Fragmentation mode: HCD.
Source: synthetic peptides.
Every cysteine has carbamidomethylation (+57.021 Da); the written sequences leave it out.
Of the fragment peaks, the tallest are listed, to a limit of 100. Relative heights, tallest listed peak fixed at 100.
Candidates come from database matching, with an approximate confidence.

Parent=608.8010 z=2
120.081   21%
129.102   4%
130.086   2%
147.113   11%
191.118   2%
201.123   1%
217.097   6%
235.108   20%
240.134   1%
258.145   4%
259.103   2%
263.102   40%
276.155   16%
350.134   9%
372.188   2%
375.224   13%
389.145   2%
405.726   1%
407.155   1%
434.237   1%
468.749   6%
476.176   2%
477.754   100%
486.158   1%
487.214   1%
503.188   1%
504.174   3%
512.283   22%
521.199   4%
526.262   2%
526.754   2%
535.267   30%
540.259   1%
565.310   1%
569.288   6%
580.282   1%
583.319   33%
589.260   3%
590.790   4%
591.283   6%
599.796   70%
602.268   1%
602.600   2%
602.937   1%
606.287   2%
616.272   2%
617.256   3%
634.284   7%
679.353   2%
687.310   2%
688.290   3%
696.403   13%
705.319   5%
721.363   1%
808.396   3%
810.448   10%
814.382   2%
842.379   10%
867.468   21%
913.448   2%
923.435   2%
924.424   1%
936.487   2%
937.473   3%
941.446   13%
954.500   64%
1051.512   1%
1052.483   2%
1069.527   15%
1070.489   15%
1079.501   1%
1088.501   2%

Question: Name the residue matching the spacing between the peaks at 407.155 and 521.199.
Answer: Gap 114.044: asparagine (N), residue mass 114.043.

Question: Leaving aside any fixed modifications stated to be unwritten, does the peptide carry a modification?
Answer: No, there is none to report.

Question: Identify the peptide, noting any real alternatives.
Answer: FDSGNLAHVEK (99%)

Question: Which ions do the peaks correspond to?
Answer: 477.754: y9++; 599.796: parent-H2O++; 954.500: y9+; 263.102: b2+; 583.319: y5+; 535.267: y10++; 512.283: y4+; 120.081: imm(F); 867.468: y8+; 235.108: a2+; 276.155: y2+; 1070.489: b10+; 1069.527: y10+; 696.403: y6+; 375.224: y3+; 941.446: b9+; 147.113: y1+; 810.448: y7+; 842.379: b8+; 350.134: b3+; 634.284: b6+; 468.749: y9-H2O++; 705.319: b7+; 258.145: y2-H2O+; 129.102: y1-H2O+; 521.199: b5+; 688.290: b7-NH3+; 617.256: b6-NH3+; 504.174: b5-NH3+; 937.473: y9-NH3+; 130.086: y1-NH3+; 814.382: a8+; 389.145: b4-H2O+; 1052.483: b10-H2O+; 923.435: b9-H2O+; 606.287: a6+; 526.754: y10-NH3++; 259.103: SGN internal; 616.272: b6-H2O+; 913.448: a9+; 936.487: y9-H2O+; 526.262: y10-H2O++; 687.310: b7-H2O+; 372.188: SGNL internal; 434.237: y8++; 407.155: b4+; 405.726: y7++; 1051.512: y10-H2O+; 924.424: b9-NH3+; 503.188: b5-H2O+; 565.310: y5-H2O+

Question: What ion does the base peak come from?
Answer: The ion y9++ accounts for m/z 477.754: the last 9 residues (SGNLAHVEK), charge 2+.

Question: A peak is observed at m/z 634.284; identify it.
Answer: m/z 634.284: b6+, the first 6 residues (FDSGNL), charge 1+.

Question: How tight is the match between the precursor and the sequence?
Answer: m/z calculated: 608.8015. Resulting error: -0.8 ppm.